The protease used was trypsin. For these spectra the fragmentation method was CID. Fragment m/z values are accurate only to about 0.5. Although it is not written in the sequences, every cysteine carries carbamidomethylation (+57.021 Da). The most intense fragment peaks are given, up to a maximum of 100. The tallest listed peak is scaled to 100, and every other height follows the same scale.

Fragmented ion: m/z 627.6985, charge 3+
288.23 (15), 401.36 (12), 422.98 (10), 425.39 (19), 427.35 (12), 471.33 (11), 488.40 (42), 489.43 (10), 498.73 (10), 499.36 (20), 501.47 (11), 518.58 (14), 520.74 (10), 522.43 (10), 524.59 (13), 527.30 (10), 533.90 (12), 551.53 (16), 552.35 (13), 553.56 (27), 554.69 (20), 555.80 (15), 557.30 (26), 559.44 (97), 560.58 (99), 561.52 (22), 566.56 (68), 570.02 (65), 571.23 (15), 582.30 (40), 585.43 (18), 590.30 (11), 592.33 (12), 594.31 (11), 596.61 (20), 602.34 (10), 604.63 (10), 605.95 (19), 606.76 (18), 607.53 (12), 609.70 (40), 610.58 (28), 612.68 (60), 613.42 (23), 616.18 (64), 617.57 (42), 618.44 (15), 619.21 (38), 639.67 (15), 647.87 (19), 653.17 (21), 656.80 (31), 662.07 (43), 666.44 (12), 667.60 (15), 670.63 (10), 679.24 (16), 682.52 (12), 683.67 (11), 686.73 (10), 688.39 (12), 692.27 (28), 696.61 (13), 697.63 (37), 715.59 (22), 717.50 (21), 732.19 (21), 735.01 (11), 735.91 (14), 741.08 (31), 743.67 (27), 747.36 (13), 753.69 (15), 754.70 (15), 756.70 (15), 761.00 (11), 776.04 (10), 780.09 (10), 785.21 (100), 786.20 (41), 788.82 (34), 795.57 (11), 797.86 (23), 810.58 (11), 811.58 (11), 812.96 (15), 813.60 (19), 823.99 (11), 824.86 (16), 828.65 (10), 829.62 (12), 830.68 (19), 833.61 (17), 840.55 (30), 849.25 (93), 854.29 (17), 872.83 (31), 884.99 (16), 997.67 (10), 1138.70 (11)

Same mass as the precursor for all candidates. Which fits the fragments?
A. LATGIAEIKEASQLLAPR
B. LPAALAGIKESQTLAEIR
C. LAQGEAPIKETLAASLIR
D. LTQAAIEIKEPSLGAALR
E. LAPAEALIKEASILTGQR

C.

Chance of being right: 0.99
Annotated peaks: 288.23 is y2; 401.36 is y3; 488.40 is y4; 489.43 is y4+i; 499.36 is b5; 551.53 is y10^2; 559.44 is y5; 566.56 is y16^3; 570.02 is b11^2; 617.57 is b12-H2O^2; 656.80 is y12^2; 662.07 is b13^2; 692.27 is y13^2; 697.63 is b14^2; 741.08 is b15^2; 743.67 is y7; 756.70 is y14^2; 785.21 is y15^2; 797.86 is b16^2; 849.25 is y16^2; 854.29 is b17^2; 1138.70 is b11